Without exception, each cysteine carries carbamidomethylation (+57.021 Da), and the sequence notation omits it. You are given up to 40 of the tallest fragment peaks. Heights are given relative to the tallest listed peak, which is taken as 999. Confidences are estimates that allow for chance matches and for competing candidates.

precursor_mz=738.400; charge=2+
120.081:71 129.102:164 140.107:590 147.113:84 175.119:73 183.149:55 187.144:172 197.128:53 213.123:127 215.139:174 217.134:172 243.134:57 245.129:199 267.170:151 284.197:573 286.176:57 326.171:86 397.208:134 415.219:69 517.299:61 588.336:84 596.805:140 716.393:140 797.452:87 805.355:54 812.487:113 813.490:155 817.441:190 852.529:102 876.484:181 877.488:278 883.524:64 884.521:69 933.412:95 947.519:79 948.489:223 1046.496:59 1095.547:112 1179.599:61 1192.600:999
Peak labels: y1 (147.113), y4 (517.299), y5 (588.336), y7 (716.393), y9 (948.489), y10 (1095.547), y11 (1192.600), y11^2 (596.805), b2 (284.197), y1-18 (129.102), b2-17 (267.170), internal PF-28 (217.134), internal PF (245.129), Imm-F (120.081)
Leading candidate: VK[Propionyl]PFMTGAAEQIK - highly likely, 90%
Modified residues: propionylation on K2; Formula: C67H110N16O19S; Matched intensity: 50%; Backbone bonds with an ion: 7 of 12; Residues whose order the peaks leave open: V1-K2, M5-T6, G7-A8, E10-I12

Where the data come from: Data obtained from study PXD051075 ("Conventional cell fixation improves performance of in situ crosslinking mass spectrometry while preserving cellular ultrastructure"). The study covers Escherichia coli and Homo sapiens. Sample details: strain: A549; material: cells; treatment: no fixation; dose: 1 mM labeling reagent; time: 30 min labeling; medium: Ham's F-12K with 10% FBS. Digestion: trypsin. The measurements used Orbitrap Eclipse as the mass spectrometer and HCD for fragmentation.